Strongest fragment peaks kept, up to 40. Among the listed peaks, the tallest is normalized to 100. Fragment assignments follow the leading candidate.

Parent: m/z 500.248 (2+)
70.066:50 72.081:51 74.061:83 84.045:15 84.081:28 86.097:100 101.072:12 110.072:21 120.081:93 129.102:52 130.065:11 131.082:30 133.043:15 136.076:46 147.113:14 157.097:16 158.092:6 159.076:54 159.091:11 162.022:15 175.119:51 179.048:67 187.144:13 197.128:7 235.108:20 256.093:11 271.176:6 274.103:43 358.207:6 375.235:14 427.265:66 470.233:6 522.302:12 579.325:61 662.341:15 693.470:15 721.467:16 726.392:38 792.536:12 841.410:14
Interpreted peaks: {"175.119": "y1 +R", "375.235": "y3 +SL", "522.302": "y4 +F", "579.325": "y5 +G", "726.392": "y6 +F", "159.076": "b2 +TG", "274.103": "b3 +D", "158.092": "y1-NH3", "271.176": "y2-NH3", "358.207": "y3-NH3", "256.093": "b3-H2O", "74.061": "a1", "131.082": "a2", "235.108": "internal FS", "86.097": "imm L/I", "120.081": "imm F"}
Possible peptides:
1. TGDFGFSLR: very high, 99%
Elemental formula: C45H66N12O14
Calculated monoisotopic mass: 998.4821 Da
Protein: Unconventional myosin-XVIIIa (MYO18A, Q92614)
Protein positions: 228-236
Organism: Homo sapiens
Observed mass: 998.481 Da
Stretches of unproven order: T1-G2, S7-L8

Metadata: Source species: Homo sapiens. The sample: material: lung tissue; clinical group: lung squamous cell carcinoma tumor; method: label-free LC-MS/MS, Q Exactive, basic reversed-phase fractionation; fraction: bRPLC fraction 07. Fragmentation by HCD.